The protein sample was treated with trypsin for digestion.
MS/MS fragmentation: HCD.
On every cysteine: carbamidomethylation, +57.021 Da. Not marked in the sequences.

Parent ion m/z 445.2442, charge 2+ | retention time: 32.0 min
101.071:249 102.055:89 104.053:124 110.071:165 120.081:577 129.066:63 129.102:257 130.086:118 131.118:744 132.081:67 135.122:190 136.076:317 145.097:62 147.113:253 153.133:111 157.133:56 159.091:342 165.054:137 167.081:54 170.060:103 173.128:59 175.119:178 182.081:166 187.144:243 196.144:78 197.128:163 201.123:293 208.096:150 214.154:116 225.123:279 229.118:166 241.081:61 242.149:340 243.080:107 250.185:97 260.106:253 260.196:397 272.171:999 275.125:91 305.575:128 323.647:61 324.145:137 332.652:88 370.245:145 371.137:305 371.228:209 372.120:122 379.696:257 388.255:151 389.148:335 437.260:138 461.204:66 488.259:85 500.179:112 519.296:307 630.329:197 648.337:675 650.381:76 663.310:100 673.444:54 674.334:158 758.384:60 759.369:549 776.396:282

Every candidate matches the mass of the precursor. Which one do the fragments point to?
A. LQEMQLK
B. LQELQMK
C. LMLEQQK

Final answer: A, LQEMQLK. Matched b and y ion counts: 7 for A, 5 for B and 2 for C.

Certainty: high, 99%
Annotated peaks: Q immonium 101.071; E immonium 102.055; M immonium 104.053; y1-H2O 129.102; y1-NH3 130.086; y1 147.113; a2 214.154; b2-NH3 225.123; b2 242.149; y2 260.196; y3-H2O 370.245; int QEM-H2O 371.137; y3-NH3 371.228; y6-H2O 2+ 379.696; y3 388.255; int QEM 389.148; y4 519.296; y5-H2O 630.329; y5 648.337; y6-H2O 758.384; y6-NH3 759.369; y6 776.396